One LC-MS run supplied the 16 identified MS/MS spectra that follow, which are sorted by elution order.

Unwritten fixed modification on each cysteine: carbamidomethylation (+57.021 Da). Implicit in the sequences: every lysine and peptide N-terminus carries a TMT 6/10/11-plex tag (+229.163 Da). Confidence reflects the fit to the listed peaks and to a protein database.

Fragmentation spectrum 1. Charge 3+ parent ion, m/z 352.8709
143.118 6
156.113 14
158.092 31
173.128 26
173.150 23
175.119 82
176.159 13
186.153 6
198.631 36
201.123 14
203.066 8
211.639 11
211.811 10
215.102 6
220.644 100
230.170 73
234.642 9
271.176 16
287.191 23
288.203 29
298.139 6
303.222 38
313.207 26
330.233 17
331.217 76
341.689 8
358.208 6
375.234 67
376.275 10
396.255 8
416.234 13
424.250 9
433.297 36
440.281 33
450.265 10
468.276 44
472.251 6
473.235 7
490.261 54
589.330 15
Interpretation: THVDSLR
Probability: 99%
Could also be: none
Intensity explained: 64%
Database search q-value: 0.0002
Source protein: Apolipoprotein A-I (Apoa1, Q00623)
Marked peaks:
  158.092 y1-NH3
  173.128 internal SL-CO
  175.119 y1
  201.123 internal SL
  203.066 internal DS
  215.102 internal VD
  230.170 intact tag
  234.642 b2^2+
  271.176 y2-NH3
  288.203 y2
  303.222 a1
  331.217 b1
  341.689 b4^2+
  358.208 y3-NH3
  375.234 y3
  440.281 a2
  450.265 b2-H2O
  468.276 b2
  472.251 y4-H2O
  473.235 y4-NH3
  490.261 y4
  589.330 y5

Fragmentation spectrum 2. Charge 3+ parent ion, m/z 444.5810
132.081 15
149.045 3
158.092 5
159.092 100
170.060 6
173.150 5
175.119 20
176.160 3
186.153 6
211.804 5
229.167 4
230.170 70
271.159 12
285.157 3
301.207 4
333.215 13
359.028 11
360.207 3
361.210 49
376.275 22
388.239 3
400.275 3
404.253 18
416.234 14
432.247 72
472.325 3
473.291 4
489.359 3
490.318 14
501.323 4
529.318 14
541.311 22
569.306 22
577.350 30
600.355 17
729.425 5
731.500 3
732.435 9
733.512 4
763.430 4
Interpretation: MAHWSNK
Probability: 99%
Could also be: none
Intensity explained: 71%
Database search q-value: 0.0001
Source protein: Glutathione S-transferase Mu 1 (Gstm1, P10649)
Marked peaks:
  159.092 imm. W
  230.170 intact tag
  285.157 b3^2+
  333.215 a1
  361.210 b1
  376.275 y1
  404.253 a2
  432.247 b2
  473.291 y2-NH3
  490.318 y2
  541.311 a3
  569.306 b3
  577.350 y3
  763.430 y4

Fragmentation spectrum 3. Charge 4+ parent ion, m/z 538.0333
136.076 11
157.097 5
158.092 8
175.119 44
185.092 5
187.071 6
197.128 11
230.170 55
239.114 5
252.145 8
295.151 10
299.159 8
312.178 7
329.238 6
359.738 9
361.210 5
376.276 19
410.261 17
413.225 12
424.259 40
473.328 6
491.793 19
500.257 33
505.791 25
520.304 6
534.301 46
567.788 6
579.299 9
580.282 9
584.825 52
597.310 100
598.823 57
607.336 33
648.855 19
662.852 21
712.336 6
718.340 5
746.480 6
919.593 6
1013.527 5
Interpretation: MKEYGEQIDPSTHR
Probability: 99%
Could also be: none
Intensity explained: 71%
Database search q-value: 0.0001
Source protein: Protein canopy homolog 2 (Cnpy2, Q9QXT0)
Marked peaks:
  136.076 imm. Y
  157.097 internal PS-CO
  158.092 y1-NH3
  175.119 y1
  185.092 internal PS
  187.071 internal GE
  230.170 intact tag
  239.114 internal TH
  295.151 y2-NH3
  299.159 y5^2+
  312.178 y2
  359.738 b2^2+
  361.210 b1
  413.225 y3
  424.259 b3^2+
  500.257 y4
  505.791 b4^2+
  534.301 b5^2+
  579.299 y5-H2O
  580.282 y5-NH3
  597.310 y5
  598.823 b6^2+
  662.852 b7^2+
  712.336 y6

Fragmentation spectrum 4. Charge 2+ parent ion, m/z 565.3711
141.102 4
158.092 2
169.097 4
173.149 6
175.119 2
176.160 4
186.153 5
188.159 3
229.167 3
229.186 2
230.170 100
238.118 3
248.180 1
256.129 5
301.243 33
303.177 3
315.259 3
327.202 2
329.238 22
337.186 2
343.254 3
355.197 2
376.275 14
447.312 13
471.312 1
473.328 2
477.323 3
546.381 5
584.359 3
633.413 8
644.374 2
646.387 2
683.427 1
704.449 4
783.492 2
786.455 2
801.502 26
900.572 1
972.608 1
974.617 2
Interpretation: VPASVAK
Probability: 99%
Could also be: none
Intensity explained: 81%
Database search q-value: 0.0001
Source protein: Mitochondrial antiviral-signaling protein (Mavs, Q8VCF0)
Marked peaks:
  141.102 internal PA-CO
  169.097 internal PA
  230.170 intact tag
  238.118 internal PAS-H2O
  256.129 internal PAS
  301.243 a1
  329.238 b1
  355.197 internal PASV
  376.275 y1
  447.312 y2
  546.381 y3
  584.359 b4
  633.413 y4
  683.427 b5
  704.449 y5
  783.492 y6-H2O
  801.502 y6

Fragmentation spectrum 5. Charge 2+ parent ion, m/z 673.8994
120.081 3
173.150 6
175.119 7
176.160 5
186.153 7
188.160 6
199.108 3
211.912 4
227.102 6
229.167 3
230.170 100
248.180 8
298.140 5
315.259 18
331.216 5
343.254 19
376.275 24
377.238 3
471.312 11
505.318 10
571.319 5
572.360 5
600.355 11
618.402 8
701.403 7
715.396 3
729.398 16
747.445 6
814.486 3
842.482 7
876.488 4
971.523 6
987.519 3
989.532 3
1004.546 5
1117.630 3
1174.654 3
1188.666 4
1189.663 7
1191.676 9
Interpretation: IQEELEK
Probability: 98%
Could also be: none
Intensity explained: 71%
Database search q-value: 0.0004
Marked peaks:
  230.170 intact tag
  315.259 a1
  343.254 b1
  376.275 y1
  471.312 b2
  505.318 y2
  572.360 a3
  600.355 b3
  618.402 y3
  701.403 a4
  729.398 b4
  747.445 y4
  814.486 a5
  842.482 b5
  876.488 y5
  971.523 b6
  987.519 y6-NH3
  1004.546 y6

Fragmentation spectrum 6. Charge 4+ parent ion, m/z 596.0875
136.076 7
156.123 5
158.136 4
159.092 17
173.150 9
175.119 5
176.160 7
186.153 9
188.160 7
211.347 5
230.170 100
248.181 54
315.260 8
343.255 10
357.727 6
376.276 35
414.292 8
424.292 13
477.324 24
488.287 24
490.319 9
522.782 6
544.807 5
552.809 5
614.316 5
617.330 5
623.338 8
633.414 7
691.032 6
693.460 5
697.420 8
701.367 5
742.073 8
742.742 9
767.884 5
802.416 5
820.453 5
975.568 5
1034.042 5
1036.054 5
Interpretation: SKWDEEWDKNK
Probability: 99%
Could also be: none
Intensity explained: 47%
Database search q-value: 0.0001
Source protein: Clathrin interactor 1 (Clint1, Q99KN9)
Marked peaks:
  159.092 imm. W
  230.170 intact tag
  376.276 y1
  424.292 y3^2+
  488.287 b4^2+
  490.319 y2
  552.809 b5^2+
  617.330 b6^2+
  701.367 b7-H2O^2+
  767.884 b8^2+
  975.568 b4

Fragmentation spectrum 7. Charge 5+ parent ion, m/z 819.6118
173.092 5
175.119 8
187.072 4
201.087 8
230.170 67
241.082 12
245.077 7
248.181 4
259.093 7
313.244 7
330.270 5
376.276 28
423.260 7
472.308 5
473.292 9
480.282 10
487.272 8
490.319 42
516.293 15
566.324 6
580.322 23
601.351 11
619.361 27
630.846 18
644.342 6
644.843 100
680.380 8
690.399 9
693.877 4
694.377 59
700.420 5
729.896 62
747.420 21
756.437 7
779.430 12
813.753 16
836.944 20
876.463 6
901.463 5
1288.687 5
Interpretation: KEEGEQEVAVDEGSDENKVEAEEEGAENK
Probability: 99%
Could also be: none
Intensity explained: 84%
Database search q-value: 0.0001
Source protein: High mobility group nucleosome-binding domain-containing protein 5 (Hmgn5, Q9JL35)
Marked peaks:
  173.092 internal EA-CO
  187.072 internal EG
  201.087 internal EA
  230.170 intact tag
  241.082 internal EE-H2O
  245.077 internal DE
  259.093 internal EE
  376.276 y1
  423.260 b3^2+
  472.308 y2-H2O
  473.292 y2-NH3
  490.319 y2
  516.293 b5^2+
  580.322 b6^2+
  601.351 y3-H2O
  619.361 y3
  644.843 b7^2+
  690.399 y4
  694.377 b8^2+
  700.420 internal ENKV
  729.896 b9^2+
  747.420 y5
  779.430 b10^2+
  836.944 b11^2+
  876.463 y6
  901.463 b12^2+
  1288.687 b7

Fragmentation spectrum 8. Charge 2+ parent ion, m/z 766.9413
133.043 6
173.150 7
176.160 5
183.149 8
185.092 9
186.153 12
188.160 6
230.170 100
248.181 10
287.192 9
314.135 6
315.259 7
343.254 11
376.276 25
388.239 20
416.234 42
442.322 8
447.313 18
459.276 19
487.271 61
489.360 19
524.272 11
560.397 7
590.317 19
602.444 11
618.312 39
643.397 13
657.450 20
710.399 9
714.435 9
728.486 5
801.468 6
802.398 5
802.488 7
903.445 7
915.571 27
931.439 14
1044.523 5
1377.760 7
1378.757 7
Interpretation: GEAMPSELKL
Probability: 99%
Could also be: none
Intensity explained: 65%
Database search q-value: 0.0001
Source protein: Glyoxylate reductase/hydroxypyruvate reductase (Grhpr, Q91Z53)
Marked peaks:
  185.092 internal PS
  230.170 intact tag
  287.192 b1
  314.135 internal PSE
  388.239 a2
  416.234 b2
  459.276 a3
  487.271 b3
  489.360 y2
  590.317 a4
  602.444 y3
  618.312 b4
  802.398 b6
  903.445 a7
  915.571 y6
  931.439 b7
  1044.523 b8

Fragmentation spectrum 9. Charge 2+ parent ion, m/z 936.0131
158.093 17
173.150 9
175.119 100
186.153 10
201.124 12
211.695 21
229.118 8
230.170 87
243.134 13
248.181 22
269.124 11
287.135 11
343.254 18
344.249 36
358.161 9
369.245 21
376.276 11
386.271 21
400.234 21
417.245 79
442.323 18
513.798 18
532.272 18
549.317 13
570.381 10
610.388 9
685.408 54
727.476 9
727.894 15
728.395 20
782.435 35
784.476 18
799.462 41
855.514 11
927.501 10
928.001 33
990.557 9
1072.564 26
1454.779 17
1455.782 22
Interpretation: RLQGDVAGALEDLER
Probability: 99%
Could also be: none
Intensity explained: 64%
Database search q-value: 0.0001
Source protein: Tetratricopeptide repeat protein 36 (Ttc36, Q8VBW8)
Marked peaks:
  158.093 y1-NH3
  175.119 y1
  201.124 internal DL-CO
  229.118 internal DL
  230.170 intact tag
  243.134 internal LE
  287.135 y2-NH3
  358.161 internal LED
  386.271 b1
  417.245 y3
  513.798 b8^2+
  532.272 y4
  549.317 b9^2+
  610.388 b3-NH3
  727.894 b12^2+
  728.395 b12^2+ M+1
  782.435 b5-NH3
  799.462 b5
  927.501 precursor-NH3^2+
  1072.564 y10
  1454.779 b12
  1455.782 b12 M+1

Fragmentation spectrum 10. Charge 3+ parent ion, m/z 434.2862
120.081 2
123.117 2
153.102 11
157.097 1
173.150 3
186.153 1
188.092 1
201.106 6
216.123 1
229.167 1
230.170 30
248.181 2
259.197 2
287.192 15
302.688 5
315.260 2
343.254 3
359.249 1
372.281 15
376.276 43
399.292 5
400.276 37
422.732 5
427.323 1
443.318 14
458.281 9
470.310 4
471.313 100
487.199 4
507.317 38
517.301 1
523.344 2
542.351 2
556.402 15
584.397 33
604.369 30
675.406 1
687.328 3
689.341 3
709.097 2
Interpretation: GIAIIPMK
Probability: 99%
Could also be: none
Intensity explained: 83%
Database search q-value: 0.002
Source protein: Aldehyde oxidase 3 (Aox3, G3X982)
Marked peaks:
  230.170 intact tag
  259.197 a1
  287.192 b1
  302.688 y3^2+
  359.249 y1-NH3
  372.281 a2
  376.276 y1
  400.276 b2
  443.318 a3
  471.313 b3
  507.317 y2
  556.402 a4
  584.397 b4
  604.369 y3

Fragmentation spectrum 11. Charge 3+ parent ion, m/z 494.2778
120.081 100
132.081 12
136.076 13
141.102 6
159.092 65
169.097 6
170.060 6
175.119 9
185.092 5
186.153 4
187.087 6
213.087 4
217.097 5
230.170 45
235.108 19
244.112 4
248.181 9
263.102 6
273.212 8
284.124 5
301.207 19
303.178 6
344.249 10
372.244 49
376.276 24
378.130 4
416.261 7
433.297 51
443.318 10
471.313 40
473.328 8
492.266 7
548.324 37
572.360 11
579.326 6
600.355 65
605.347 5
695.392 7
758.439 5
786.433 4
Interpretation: AAVEWFDGK
Probability: 98%
Could also be: none
Intensity explained: 81%
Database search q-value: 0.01
Source protein: RNA-binding protein EWS (Ewsr1, Q61545)
Marked peaks:
  120.081 imm. F
  159.092 imm. W
  230.170 intact tag
  235.108 internal FD-CO
  263.102 internal FD
  273.212 a1
  301.207 b1
  344.249 a2
  372.244 b2
  376.276 y1
  433.297 y2
  443.318 a3
  471.313 b3
  548.324 y3
  572.360 a4
  600.355 b4
  695.392 y4
  758.439 a5
  786.433 b5

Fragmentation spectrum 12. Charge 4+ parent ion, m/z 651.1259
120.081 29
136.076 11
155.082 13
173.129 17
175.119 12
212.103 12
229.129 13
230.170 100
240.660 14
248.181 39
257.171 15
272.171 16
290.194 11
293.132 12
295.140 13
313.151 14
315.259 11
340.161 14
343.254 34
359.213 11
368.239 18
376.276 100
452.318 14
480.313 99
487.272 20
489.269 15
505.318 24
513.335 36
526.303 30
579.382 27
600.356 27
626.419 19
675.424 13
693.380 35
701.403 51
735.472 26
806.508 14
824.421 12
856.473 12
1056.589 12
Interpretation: LHVVGAPGGQSLSLSLDDLHK
Probability: 99%
Could also be: none
Intensity explained: 59%
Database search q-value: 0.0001
Source protein: Sulfite oxidase, mitochondrial (Suox, Q8R086)
Marked peaks:
  155.082 internal PG
  212.103 internal PGG
  230.170 intact tag
  240.660 b2^2+
  257.171 y2^2+
  290.194 b3^2+
  315.259 a1
  340.161 internal PGGQ
  343.254 b1
  368.239 b5^2+
  376.276 y1
  452.318 a2
  480.313 b2
  513.335 y2
  579.382 b3
  626.419 y3
  735.472 b5
  806.508 b6
  856.473 y5
  1056.589 y7

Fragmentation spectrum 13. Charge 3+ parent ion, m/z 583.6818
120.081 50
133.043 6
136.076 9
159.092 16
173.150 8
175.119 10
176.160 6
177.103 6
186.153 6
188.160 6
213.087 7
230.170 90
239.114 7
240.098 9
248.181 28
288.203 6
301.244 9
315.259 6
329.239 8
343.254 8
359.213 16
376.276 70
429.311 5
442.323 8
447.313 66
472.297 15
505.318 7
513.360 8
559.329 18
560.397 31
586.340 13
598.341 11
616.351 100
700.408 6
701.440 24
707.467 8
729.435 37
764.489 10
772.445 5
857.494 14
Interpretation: ELSGIQQGFLAK
Probability: 99%
Could also be: none
Intensity explained: 73%
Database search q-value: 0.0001
Source protein: BAG family molecular chaperone regulator 1 (Bag1, Q60739)
Marked peaks:
  120.081 imm. F
  230.170 intact tag
  359.213 b1
  376.276 y1
  447.313 y2
  472.297 b2
  559.329 b3
  560.397 y3
  598.341 b4-H2O
  616.351 b4
  701.440 a5
  707.467 y4
  729.435 b5
  764.489 y5
  857.494 b6

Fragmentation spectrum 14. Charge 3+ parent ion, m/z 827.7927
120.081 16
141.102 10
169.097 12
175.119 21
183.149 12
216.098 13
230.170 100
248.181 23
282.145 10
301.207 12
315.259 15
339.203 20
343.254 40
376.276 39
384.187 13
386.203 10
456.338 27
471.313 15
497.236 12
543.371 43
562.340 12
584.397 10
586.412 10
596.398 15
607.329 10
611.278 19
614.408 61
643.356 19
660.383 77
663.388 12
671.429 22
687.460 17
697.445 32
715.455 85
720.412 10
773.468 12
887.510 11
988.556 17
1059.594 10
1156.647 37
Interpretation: LLSATPPSSQNPATNIPLQFR
Probability: 99%
Could also be: none
Intensity explained: 81%
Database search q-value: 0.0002
Source protein: Neutrophilic granule protein (Ngp, O08692)
Marked peaks:
  120.081 imm. F
  141.102 internal PA-CO
  169.097 internal PA
  175.119 y1
  216.098 internal SQ
  230.170 intact tag
  282.145 internal PPS
  315.259 a1
  339.203 internal PLQ
  343.254 b1
  384.187 internal NPAT
  456.338 b2
  497.236 internal PPSSQ
  543.371 b3
  586.412 a4
  596.398 b4-H2O
  611.278 internal PPSSQN
  614.408 b4
  643.356 y5-NH3
  660.383 y5
  687.460 a5
  697.445 b5-H2O
  715.455 b5
  773.468 y6
  887.510 y7
  988.556 y8
  1059.594 y9
  1156.647 y10

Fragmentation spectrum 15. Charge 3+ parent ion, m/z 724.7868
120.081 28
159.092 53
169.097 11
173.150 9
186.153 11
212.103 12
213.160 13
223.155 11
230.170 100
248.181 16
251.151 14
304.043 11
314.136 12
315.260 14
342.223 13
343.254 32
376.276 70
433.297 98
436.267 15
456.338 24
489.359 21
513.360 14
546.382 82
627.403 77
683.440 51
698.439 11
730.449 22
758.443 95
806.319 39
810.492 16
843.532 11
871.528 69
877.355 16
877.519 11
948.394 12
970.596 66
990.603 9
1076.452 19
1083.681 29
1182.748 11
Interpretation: LLGNMIVIVLGHHLGK
Probability: 99%
Could also be: none
Intensity explained: 75%
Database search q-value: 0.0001
Marked peaks:
  213.160 internal IV
  223.155 internal HL-CO
  230.170 intact tag
  251.151 internal HL
  315.260 a1
  342.223 y4^2+
  343.254 b1
  376.276 y1
  433.297 y2
  456.338 b2
  513.360 b3
  546.382 y3
  627.403 b4
  683.440 y4
  730.449 a5
  758.443 b5
  843.532 a6
  871.528 b6
  877.519 y6
  970.596 b7
  990.603 y7
  1083.681 b8
  1182.748 b9

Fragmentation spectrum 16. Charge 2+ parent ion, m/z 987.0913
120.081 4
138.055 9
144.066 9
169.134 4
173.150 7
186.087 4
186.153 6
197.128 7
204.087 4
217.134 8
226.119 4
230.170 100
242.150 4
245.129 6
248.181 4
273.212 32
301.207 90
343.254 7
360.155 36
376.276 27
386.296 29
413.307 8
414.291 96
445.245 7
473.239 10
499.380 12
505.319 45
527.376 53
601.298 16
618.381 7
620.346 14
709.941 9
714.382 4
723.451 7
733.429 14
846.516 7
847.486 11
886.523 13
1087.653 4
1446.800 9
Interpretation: AILPFDLQIIDEK
Probability: 99%
Could also be: none
Intensity explained: 85%
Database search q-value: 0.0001
Source protein: Acyl-coenzyme A synthetase ACSM1, mitochondrial (Acsm1, Q91VA0)
Marked peaks:
  120.081 imm. F
  217.134 internal PF-CO
  230.170 intact tag
  242.150 internal LQ
  245.129 internal PF
  273.212 a1
  301.207 b1
  360.155 internal PFD
  376.276 y1
  386.296 a2
  414.291 b2
  473.239 internal LPFD
  499.380 a3
  505.319 y2
  527.376 b3
  601.298 internal PFDLQ
  620.346 y3
  714.382 internal PFDLQI
  733.429 y4
  846.516 y5
  886.523 b6
  1087.653 y7
  1446.800 y10

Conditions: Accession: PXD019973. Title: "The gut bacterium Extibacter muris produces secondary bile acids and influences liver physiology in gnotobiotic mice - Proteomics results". The sample analysed here came from Mus musculus. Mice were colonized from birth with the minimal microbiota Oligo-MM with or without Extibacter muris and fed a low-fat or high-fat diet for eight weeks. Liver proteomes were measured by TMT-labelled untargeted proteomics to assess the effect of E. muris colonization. Digested with trypsin. MS used: Q Exactive HF.